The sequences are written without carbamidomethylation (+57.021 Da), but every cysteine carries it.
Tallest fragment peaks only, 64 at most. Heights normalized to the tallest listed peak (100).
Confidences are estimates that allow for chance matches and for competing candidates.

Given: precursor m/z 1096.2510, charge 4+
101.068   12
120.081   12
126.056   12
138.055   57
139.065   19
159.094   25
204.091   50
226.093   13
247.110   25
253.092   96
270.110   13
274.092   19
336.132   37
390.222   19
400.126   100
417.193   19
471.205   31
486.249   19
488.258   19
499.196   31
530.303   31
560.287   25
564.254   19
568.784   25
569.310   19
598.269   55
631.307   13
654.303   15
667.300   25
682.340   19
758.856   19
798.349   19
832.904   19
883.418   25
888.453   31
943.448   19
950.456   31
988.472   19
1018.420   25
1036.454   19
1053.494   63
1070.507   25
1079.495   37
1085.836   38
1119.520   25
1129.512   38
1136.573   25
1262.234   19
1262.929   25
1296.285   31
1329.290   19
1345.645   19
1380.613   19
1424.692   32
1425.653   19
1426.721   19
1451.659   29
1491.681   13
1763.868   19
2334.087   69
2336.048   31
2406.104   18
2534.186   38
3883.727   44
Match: DHM(ox)VVSSELDFGNSWKEAPTCPDVSTNPEPCSLNPHRR 90%
Precursor mass error: +3.7 ppm; Matched intensity: 44%; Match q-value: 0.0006; From protein: Mucin-2 (MUC2, Q02817); Organism: Homo sapiens; Precursor neutral mass: 4380.975 Da
Ions assigned: imm F (120.08); imm W (159.09); b2 (253.09); b3-64 (336.13); b3 (400.13); a4 (471.21); b4 (499.20); y9-17^2 (560.29); y9^2 (568.78); b5 (598.27); b12^2 (667.30); y14^2 (832.90); b9-64 (950.46); y17^2 (988.47); y9 (1136.57); y33^3 (1262.23); y11-17 (1345.65); y24^2 (1424.69); y15 (1763.87); y20 (2334.09); y22 (2534.19); y34 (3883.73)

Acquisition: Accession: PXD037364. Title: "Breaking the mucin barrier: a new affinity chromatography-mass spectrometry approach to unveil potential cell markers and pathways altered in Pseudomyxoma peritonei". Species in the dataset: Homo sapiens and Trypanosoma cruzi cruzi. Proteolytic enzyme: trypsin. Analysis was carried out on TripleTOF 6600.